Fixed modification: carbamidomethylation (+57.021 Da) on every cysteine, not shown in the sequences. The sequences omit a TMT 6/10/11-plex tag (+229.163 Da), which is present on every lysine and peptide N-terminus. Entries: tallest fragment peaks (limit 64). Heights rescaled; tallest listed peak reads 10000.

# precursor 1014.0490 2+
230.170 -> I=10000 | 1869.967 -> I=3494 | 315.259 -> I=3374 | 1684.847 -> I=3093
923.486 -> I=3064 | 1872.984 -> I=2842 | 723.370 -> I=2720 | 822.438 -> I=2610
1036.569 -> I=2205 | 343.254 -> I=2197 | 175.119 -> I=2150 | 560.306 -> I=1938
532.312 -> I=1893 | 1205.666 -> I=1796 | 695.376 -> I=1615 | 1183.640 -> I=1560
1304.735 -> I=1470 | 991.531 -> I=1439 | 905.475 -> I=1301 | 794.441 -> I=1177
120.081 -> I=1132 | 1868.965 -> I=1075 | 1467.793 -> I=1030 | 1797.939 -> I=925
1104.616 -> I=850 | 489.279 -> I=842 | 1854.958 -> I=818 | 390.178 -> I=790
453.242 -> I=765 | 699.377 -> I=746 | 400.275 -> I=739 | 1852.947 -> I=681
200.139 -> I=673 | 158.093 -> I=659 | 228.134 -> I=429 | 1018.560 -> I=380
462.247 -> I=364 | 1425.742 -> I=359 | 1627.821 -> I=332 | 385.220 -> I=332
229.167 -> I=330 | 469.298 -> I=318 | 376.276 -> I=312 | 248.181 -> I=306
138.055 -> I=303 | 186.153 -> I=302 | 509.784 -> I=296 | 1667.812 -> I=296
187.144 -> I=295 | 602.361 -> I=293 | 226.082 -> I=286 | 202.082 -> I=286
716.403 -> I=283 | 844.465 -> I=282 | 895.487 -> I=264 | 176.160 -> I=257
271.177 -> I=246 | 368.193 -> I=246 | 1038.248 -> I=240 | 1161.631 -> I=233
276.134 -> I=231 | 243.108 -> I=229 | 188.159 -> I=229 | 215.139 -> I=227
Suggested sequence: IGCYVTIFQNISNLR - 99%
Modifications: only the fixed ones | Molecular formula: C88[13C]4H148N23[15N]O25S | Calculated mass: 2026.0873 Da | Protein's organism: Homo sapiens
Fragment assignments:
120.081: imm(F)
158.093: y1-NH3
175.119: y1
187.144: internal-TI-CO
200.139: internal-NI-CO
202.082: internal-SN
215.139: internal-TI
228.134: internal-NI
230.170: tag ion
243.108: internal-QN
271.177: y2-NH3
276.134: internal-FQ
315.259: a1
343.254: b1
385.220: y3-NH3
390.178: internal-FQN
400.275: b2
489.279: y4
532.312: a3
560.306: b3
602.361: y5
695.376: a4
699.377: y6-NH3
716.403: y6
723.370: b4
794.441: a5
822.438: b5
844.465: y7
895.487: a6
905.475: b6-H2O
923.486: b6
991.531: y8
1018.560: b7-H2O
1036.569: b7
1104.616: y9
1183.640: b8
1205.666: y10
1304.735: y11
1425.742: b10
1467.793: y12
1627.821: y13
1667.812: y14-NH3
1684.847: y14

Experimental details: The origin of the sample is Homo sapiens. Sample conditions: material: lung tissue; clinical group: never-smoker lung adenocarcinoma without EGFR or ALK alteration; extract: tryptic peptides, high-pH reversed-phase fraction, global proteome; fraction: 6. The enzyme used for digestion was trypsin. Measured on Q Exactive (HCD).